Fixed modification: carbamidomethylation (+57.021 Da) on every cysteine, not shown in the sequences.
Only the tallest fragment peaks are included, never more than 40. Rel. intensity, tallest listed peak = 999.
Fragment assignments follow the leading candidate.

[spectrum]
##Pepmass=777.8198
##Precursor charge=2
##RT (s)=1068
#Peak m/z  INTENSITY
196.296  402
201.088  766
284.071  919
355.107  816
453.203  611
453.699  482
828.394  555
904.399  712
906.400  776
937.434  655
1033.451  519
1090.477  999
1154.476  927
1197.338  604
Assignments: b(2) at 201.088, y(8) at 937.434, y(9)-CH4SO at 1033.451, y(10)-CH4SO at 1090.477, y(10) at 1154.476
First choice: EAAEGCSTGM[Oxidation]CPLR (prob. 60%)
Precursor neutral mass: 1553.625 Da

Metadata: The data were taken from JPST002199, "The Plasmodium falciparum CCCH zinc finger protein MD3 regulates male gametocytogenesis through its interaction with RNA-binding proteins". Sample conditions: organism: Plasmodium falciparum. The proteins were cleaved with trypsin. Spectra were acquired by HCD fragmentation.